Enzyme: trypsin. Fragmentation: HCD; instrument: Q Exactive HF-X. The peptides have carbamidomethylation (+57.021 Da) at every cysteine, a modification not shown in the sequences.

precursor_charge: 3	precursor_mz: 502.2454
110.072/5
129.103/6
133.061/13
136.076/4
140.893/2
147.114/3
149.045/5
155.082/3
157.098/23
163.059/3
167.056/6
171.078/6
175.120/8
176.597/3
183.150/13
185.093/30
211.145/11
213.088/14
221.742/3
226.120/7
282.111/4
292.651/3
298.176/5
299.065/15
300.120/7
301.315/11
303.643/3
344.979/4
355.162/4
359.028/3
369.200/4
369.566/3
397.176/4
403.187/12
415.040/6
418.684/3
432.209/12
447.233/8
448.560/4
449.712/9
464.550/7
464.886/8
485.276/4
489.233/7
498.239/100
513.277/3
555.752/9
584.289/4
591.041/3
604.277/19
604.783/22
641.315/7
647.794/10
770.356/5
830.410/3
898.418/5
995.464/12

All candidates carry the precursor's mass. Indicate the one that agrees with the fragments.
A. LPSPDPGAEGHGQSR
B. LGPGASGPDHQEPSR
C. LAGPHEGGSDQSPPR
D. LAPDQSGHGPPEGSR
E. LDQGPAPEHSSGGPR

LPSPDPGAEGHGQSR, labeled A. Matched b and y ions: 15 for A, 1 for B, 1 for C, 2 for D and 1 for E.

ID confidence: almost certain
Annotated peaks: 110.072 Imm-H, 155.082 int. PG, 157.098 int. PS-CO, 175.120 y1, 183.150 a2, 185.093 int. PS, 211.145 b2, 213.088 int. PD, 226.120 int. PGA, 282.111 int. SPD-H2O, 292.651 y5(2+), 298.176 b3, 300.120 int. SPD, 355.162 int. PGAE, 397.176 int. PSPD, 403.187 y12(3+), 447.233 y4, 449.712 y9(2+), 464.550 y14(3+), 464.886 y14(3+) iso1, 489.233 y10-H2O(2+), 498.239 y10(2+), 555.752 y11(2+), 584.289 y5, 604.277 y12(2+), 604.783 y12(2+) iso1, 641.315 y6, 647.794 y13(2+), 770.356 y7, 898.418 y9, 995.464 y10